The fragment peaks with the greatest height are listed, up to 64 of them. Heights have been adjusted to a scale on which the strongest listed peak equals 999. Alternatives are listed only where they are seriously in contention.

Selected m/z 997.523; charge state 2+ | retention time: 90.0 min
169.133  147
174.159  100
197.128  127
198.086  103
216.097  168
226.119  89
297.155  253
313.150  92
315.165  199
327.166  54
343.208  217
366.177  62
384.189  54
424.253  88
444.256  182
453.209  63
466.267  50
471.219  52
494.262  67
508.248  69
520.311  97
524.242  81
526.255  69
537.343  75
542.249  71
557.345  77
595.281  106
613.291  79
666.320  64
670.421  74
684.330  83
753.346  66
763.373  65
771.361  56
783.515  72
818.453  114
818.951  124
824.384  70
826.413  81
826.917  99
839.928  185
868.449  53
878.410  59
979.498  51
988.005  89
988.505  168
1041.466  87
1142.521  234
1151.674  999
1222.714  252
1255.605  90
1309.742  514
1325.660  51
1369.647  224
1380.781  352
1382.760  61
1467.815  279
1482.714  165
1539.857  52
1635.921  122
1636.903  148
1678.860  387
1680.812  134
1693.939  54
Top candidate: AAASGPASASAPAAEILLTPAR picked at isotope +1
Assignment confidence: 0.40
Close rivals: none in contention
Identified fragments: 1151.674 is y(11) | 1309.742 is y(13) | 1380.781 is y(14) | 1467.815 is y(15) | 1222.714 is y(12) | 343.208 is y(3) | 444.256 is y(4) | 216.097 is internal ASG | 818.951 is y(17) 2+ M+1 | 818.453 is y(17) 2+ | 595.281 is b(8)-H2O | 198.086 is internal ASG-H2O | 313.150 is internal ASGP | 226.119 is internal GPA | 684.330 is b(9) | 613.291 is b(8) | 557.345 is y(5) | 670.421 is y(6) | 783.515 is y(7) | 824.384 is b(11)-H2O | 508.248 is b(7)-H2O | 526.255 is b(7) | 753.346 is b(10)-H2O | 666.320 is b(9)-H2O | 771.361 is b(10) | 327.166 is internal PASA

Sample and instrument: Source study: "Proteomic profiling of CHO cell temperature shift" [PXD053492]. Species of origin: Cricetulus griseus. The sample: strain: CHO-K1 (monoclonal antibody producing); material: cells; medium: SFM-II; treatment: 37 °C (no shift). For digestion, trypsin was used. The measurements used Orbitrap Eclipse as the mass spectrometer and HCD for fragmentation.